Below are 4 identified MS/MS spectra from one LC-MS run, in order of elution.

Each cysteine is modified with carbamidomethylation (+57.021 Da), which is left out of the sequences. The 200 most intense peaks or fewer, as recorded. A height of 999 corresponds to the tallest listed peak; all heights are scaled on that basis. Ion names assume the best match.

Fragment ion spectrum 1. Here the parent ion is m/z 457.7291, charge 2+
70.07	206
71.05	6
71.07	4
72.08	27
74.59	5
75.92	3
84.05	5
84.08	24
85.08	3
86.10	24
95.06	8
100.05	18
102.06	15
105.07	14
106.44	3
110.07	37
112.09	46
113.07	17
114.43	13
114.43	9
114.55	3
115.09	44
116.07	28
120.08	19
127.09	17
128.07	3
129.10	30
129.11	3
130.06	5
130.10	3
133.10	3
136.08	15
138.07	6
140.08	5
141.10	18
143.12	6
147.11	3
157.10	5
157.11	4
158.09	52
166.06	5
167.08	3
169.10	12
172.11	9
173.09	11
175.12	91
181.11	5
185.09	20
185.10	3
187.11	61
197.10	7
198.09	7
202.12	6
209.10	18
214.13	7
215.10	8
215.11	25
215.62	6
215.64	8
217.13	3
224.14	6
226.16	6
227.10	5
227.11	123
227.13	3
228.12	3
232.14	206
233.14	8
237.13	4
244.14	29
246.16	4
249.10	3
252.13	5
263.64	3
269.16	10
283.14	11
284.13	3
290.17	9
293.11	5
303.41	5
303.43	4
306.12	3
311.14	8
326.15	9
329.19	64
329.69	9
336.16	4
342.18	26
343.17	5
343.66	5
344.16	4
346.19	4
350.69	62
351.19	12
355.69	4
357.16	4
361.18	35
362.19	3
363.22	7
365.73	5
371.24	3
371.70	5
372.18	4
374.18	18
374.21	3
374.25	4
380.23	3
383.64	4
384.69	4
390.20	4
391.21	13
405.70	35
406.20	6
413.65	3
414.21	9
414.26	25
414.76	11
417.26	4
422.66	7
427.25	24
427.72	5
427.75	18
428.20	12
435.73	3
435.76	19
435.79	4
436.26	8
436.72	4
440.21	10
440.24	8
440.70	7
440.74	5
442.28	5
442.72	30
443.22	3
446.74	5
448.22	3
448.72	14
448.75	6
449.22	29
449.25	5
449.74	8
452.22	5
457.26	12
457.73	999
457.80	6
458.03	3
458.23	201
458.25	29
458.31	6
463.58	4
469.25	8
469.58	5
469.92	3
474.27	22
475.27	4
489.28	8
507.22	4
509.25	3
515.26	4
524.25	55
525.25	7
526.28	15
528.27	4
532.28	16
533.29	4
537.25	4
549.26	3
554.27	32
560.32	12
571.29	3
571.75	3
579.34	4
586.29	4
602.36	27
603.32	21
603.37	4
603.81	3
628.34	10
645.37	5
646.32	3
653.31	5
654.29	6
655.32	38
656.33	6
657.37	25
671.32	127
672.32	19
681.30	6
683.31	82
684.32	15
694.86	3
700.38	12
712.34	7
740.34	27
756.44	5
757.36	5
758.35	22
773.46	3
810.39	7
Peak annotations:
* 175.12 = y1 +R
* 232.14 = y2 +G
* 361.18 = y3 +E
* 524.25 = y4 +Y
* 671.32 = y5 +F
* 336.16 = y5++
* 414.21 = y6++ +R
* 244.14 = b2 +SR
* 391.21 = b3 +F
* 554.27 = b4 +Y
* 683.31 = b5 +E
* 740.34 = b6 +G
* 157.11 = y1-H2O
* 158.09 = y1-NH3
* 214.13 = y2-H2O
* 215.11 = y2-NH3
* 343.17 = y3-H2O
* 344.16 = y3-NH3
* 507.22 = y4-NH3
* 653.31 = y5-H2O
* 654.29 = y5-NH3
* 810.39 = y6-NH3
* 405.70 = y6-NH3++
* 227.11 = b2-NH3
* 374.18 = b3-NH3
* 537.25 = b4-NH3
* 363.22 = a3
* 526.28 = a4
* 655.32 = a5
* 712.34 = a6
* 448.72 = prec-H2O++
* 449.22 = prec-NH3++
* 457.73 = prec++
* 283.14 = internal-FY-CO
* 293.11 = internal-YE
* 311.14 = internal-FY
* 84.05 = Imm-E-H2O
* 102.06 = Imm-E
* 112.09 = Imm-R-NH3
* 120.08 = Imm-F
* 129.11 = Imm-R
* 136.08 = Imm-Y
* 228.12 = b2-NH3 iso1
* 233.14 = y2 iso1
* 362.19 = y3 iso1
* 406.20 = y6-NH3++ iso1
* 458.23 = prec++ iso1
* 525.25 = y4 iso1
* 656.33 = a5 iso1
* 672.32 = y5 iso1
* 684.32 = b5 iso1
Best hit: SRFYEGR
ID confidence: 0.99
Other contenders: -
Monoisotopic mass: 913.4406 Da
Error: +3.3 ppm
Bond coverage: 6 of 6
Protein: Toluene efflux pump periplasmic linker protein TtgA (ttgA, A0A0S4KRY5)
Protein positions: 185-191

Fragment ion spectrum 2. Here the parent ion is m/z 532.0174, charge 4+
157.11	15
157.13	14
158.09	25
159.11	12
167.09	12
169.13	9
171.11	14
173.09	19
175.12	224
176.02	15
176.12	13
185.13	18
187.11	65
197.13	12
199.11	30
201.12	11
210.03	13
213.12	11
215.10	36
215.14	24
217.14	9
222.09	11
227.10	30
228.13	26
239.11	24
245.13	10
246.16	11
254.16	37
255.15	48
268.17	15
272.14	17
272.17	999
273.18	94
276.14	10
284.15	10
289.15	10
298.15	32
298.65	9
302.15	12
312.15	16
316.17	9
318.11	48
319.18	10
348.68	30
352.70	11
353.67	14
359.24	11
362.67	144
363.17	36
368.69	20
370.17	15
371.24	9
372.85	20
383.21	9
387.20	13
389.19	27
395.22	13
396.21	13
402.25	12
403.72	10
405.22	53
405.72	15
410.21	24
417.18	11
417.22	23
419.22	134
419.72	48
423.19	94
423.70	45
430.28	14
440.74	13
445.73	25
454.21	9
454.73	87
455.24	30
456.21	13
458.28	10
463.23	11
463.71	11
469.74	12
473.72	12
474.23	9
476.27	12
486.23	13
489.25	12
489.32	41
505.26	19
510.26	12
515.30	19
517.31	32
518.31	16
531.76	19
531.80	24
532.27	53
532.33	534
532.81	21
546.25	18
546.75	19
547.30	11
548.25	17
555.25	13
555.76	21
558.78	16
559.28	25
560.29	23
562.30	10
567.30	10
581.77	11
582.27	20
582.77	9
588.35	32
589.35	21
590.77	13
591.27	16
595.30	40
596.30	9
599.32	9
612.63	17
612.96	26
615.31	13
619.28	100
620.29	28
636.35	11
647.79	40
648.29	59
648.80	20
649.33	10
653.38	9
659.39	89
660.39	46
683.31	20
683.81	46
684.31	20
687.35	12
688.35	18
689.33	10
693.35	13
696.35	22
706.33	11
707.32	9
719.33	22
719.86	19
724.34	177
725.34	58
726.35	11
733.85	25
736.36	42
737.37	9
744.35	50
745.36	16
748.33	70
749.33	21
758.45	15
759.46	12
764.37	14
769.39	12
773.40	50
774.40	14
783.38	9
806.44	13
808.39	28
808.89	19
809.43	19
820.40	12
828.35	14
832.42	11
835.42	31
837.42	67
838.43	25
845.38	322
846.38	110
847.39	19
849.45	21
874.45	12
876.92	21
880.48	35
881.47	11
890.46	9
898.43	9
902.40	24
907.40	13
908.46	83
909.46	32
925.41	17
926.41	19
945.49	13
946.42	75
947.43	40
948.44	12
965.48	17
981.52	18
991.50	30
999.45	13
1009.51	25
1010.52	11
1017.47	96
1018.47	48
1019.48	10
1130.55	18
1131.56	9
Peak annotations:
* 175.12 = y1 +R
* 272.17 = y2 +P
* 387.20 = y3 +D
* 410.21 = y6++ +FER
* 890.46 = y7 +A
* 445.73 = y7++
* 558.78 = y9++ +PE
* 372.85 = y9+++
* 239.11 = b2 +TH
* 395.22 = b3 +R
* 595.30 = b5 +AE
* 298.15 = b5++
* 724.34 = b6 +E
* 362.67 = b6++
* 837.42 = b7 +L
* 419.22 = b7++
* 908.46 = b8 +A
* 454.73 = b8++
* 1009.51 = b9 +T
* 505.26 = b9++
* 157.11 = y1-H2O
* 158.09 = y1-NH3
* 254.16 = y2-H2O
* 255.15 = y2-NH3
* 370.17 = y3-NH3
* 289.15 = b5-H2O++
* 706.33 = b6-H2O
* 353.67 = b6-H2O++
* 820.40 = b7-NH3
* 991.50 = b9-H2O
* 567.30 = a5
* 696.35 = a6
* 809.43 = a7
* 981.52 = a9
* 157.13 = internal-LA-CO
* 171.11 = internal-TP-CO
* 173.09 = internal-AT
* 185.13 = internal-LA
* 199.11 = internal-TP
* 227.10 = internal-PE
* 272.14 = internal-RD
* 486.23 = internal-RAEE
* 548.25 = internal-FERD
* 176.12 = y1 iso1
* 273.18 = y2 iso1
* 298.65 = b5++ iso1
* 363.17 = b6++ iso1
* 419.72 = b7++ iso1
* 455.24 = b8++ iso1
* 596.30 = b5 iso1
* 725.34 = b6 iso1
* 726.35 = b6 iso2
* 838.43 = b7 iso1
* 909.46 = b8 iso1
* 1010.52 = b9 iso1
Best hit: THRAEELATPEAFERDPR
ID confidence: 0.99
Other contenders: -
Monoisotopic mass: 2124.0348 Da
Error: +2.7 ppm
Bond coverage: 12 of 17
Protein: NAD-dependent protein deacylase (cobB, A0A0S4KWD1)
Protein positions: 48-65

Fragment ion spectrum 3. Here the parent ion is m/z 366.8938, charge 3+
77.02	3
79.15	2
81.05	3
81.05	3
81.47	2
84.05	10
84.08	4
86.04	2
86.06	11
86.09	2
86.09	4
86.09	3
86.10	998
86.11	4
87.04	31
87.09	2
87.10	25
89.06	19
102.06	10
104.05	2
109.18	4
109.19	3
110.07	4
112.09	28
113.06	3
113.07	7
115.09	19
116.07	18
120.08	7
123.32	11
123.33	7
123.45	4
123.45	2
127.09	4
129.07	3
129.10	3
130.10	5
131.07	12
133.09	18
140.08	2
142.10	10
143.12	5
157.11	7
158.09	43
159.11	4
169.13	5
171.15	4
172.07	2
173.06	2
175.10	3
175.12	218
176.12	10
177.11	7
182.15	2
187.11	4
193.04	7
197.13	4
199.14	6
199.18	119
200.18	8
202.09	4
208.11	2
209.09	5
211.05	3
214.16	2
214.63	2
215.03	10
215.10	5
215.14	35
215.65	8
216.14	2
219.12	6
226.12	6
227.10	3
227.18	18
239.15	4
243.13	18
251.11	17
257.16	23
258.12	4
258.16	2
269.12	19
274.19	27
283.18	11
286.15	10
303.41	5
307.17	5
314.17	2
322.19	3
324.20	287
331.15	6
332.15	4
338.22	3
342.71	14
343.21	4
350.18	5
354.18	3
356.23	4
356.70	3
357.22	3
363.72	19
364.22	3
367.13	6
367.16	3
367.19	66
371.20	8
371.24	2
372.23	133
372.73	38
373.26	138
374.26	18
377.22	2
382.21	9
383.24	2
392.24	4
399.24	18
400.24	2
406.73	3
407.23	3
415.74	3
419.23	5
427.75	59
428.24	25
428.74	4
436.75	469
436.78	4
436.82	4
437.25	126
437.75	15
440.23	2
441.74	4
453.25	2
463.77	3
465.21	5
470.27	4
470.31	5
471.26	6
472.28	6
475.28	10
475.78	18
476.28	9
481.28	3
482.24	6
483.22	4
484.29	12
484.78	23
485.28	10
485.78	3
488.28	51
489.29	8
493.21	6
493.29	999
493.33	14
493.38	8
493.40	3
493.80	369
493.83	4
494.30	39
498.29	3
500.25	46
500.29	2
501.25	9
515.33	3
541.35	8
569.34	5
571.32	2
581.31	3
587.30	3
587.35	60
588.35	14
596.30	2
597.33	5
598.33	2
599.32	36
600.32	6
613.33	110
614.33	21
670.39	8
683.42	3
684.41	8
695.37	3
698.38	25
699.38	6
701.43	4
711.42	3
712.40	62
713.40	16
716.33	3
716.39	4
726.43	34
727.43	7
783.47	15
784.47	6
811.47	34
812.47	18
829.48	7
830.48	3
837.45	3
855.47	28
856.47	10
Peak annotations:
* 175.12 = y1 +R
* 274.19 = y2 +V
* 373.26 = y3 +V
* 488.28 = y4 +D
* 587.35 = y5 +V
* 372.23 = y6++ +R
* 436.75 = y7++ +E
* 493.29 = y8++ +L
* 227.18 = b2 +IL
* 157.11 = y1-H2O
* 158.09 = y1-NH3
* 257.16 = y2-NH3
* 356.23 = y3-NH3
* 470.27 = y4-H2O
* 471.26 = y4-NH3
* 569.34 = y5-H2O
* 855.47 = y7-NH3
* 427.75 = y7-H2O++
* 428.24 = y7-NH3++
* 484.29 = y8-H2O++
* 484.78 = y8-NH3++
* 199.18 = a2
* 171.15 = internal-VV-CO
* 187.11 = internal-VD-CO
* 199.14 = internal-VV
* 215.10 = internal-VD
* 215.14 = internal-LE-CO
* 243.13 = internal-LE
* 286.15 = internal-ER
* 314.17 = internal-VDV
* 371.20 = internal-RVD
* 399.24 = internal-LER
* 500.25 = internal-ERVD
* 84.05 = Imm-E-H2O
* 86.10 = Imm-L/I
* 102.06 = Imm-E
* 112.09 = Imm-R-NH3
* 176.12 = y1 iso1
* 200.18 = a2 iso1
* 216.14 = internal-LE-CO iso1
* 258.16 = y2-NH3 iso1
* 372.73 = y6++ iso1
* 374.26 = y3 iso1
* 400.24 = internal-LER iso1
* 428.74 = y7-NH3++ iso1
* 437.25 = y7++ iso1
* 437.75 = y7++ iso2
* 485.28 = y8-NH3++ iso1
* 485.78 = y8-NH3++ iso2
* 489.29 = y4 iso1
* 501.25 = internal-ERVD iso1
* 588.35 = y5 iso1
* 856.47 = y7-NH3 iso1
Best hit: ILERVDVVR
ID confidence: 0.99
Other contenders: -
Monoisotopic mass: 1097.6557 Da
Error: +3.5 ppm
Bond coverage: 8 of 8
Protein: Uncharacterized protein (NITINOP_0053, A0A0S4KRL7)
Protein positions: 176-184

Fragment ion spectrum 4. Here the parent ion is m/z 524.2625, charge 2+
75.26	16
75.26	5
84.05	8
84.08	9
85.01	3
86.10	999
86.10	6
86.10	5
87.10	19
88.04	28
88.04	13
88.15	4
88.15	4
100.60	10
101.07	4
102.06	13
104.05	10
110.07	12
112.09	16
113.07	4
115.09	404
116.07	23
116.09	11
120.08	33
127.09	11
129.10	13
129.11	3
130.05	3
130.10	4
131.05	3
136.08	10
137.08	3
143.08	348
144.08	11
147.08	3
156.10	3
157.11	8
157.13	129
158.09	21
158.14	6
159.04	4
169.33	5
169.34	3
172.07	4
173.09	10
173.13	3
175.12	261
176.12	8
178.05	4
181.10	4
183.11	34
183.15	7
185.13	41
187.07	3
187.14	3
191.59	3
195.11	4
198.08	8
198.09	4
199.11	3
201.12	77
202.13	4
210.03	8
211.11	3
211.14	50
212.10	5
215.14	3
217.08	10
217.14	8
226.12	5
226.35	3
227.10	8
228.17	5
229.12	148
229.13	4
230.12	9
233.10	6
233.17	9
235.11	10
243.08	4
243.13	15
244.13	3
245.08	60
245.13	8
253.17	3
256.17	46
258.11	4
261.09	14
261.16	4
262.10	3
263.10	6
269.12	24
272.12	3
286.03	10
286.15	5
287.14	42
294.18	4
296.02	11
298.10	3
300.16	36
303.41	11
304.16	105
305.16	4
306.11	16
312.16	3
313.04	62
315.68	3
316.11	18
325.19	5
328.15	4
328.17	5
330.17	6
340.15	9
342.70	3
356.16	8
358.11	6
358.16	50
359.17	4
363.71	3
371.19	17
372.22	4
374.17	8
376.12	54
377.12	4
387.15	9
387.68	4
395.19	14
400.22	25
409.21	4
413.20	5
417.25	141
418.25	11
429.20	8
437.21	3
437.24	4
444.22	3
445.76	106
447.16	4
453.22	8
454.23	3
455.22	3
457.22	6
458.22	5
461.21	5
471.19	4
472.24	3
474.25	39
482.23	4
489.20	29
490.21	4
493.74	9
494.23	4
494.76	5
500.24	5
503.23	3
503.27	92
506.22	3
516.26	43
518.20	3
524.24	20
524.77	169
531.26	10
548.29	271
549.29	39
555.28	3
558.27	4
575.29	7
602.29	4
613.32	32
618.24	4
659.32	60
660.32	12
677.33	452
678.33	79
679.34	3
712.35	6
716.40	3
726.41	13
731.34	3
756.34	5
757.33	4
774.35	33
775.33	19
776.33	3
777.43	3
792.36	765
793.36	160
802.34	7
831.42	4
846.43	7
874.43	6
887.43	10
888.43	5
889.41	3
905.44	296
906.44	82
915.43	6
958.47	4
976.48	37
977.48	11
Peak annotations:
* 175.12 = y1 +R
* 304.16 = y2 +E
* 417.25 = y3 +I
* 548.29 = y4 +M
* 677.33 = y5 +E
* 792.36 = y6 +D
* 905.44 = y7 +L
* 453.22 = y7++
* 976.48 = y8 +A
* 143.08 = b2 +AA
* 256.17 = b3 +L
* 371.19 = b4 +D
* 500.24 = b5 +E
* 157.11 = y1-H2O
* 158.09 = y1-NH3
* 286.15 = y2-H2O
* 287.14 = y2-NH3
* 400.22 = y3-NH3
* 531.26 = y4-NH3
* 659.32 = y5-H2O
* 330.17 = y5-H2O++
* 774.35 = y6-H2O
* 775.33 = y6-NH3
* 387.68 = y6-H2O++
* 887.43 = y7-H2O
* 444.22 = y7-H2O++
* 958.47 = y8-H2O
* 482.23 = b5-H2O
* 115.09 = a2
* 228.17 = a3
* 472.24 = a5
* 157.13 = internal-AL-CO
* 185.13 = internal-AL
* 201.12 = internal-LD-CO
* 215.14 = internal-IE-CO
* 217.08 = internal-DE-CO
* 217.14 = internal-MI-CO
* 229.12 = internal-LD
* 233.10 = internal-EM-CO
* 243.08 = internal-EM-H2O
* 243.13 = internal-IE
* 245.08 = internal-DE
* 245.13 = internal-MI
* 261.09 = internal-EM
* 300.16 = internal-ALD
* 340.15 = internal-LDE-H2O
* 356.16 = internal-EMI-H2O
* 358.11 = internal-DEM-H2O
* 358.16 = internal-LDE
* 374.17 = internal-EMI
* 376.12 = internal-DEM
* 429.20 = internal-ALDE
* 489.20 = internal-LDEM
* 84.05 = Imm-E-H2O
* 86.10 = Imm-L/I
* 88.04 = Imm-D
* 102.06 = Imm-E
* 104.05 = Imm-M
* 112.09 = Imm-R-NH3
* 129.11 = Imm-R
* 87.10 = Imm-L/I iso1
* 116.09 = a2 iso1
* 144.08 = b2 iso1
* 158.14 = internal-AL-CO iso1
* 176.12 = y1 iso1
* 202.13 = internal-LD-CO iso1
* 230.12 = internal-LD iso1
* 305.16 = y2 iso1
* 359.17 = internal-LDE iso1
* 377.12 = internal-DEM iso1
* 418.25 = y3 iso1
* 490.21 = internal-LDEM iso1
* 549.29 = y4 iso1
* 660.32 = y5-H2O iso1
* 678.33 = y5 iso1
* 793.36 = y6 iso1
* 888.43 = y7-H2O iso1
* 906.44 = y7 iso1
* 977.48 = y8 iso1
Best hit: AALDEMIER
ID confidence: 0.99
Other contenders: -
Monoisotopic mass: 1046.5066 Da
Error: +3.6 ppm
Bond coverage: 8 of 8
Protein: YtxH domain-containing protein (NITINOP_0624, A0A0S4KPB0)
Protein positions: 63-71

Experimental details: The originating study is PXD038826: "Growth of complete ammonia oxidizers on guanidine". The sample derives from Candidatus Nitrospira inopinata. Proteolysis: trypsin. Fragment spectra were generated by HCD and measured on Q Exactive HF.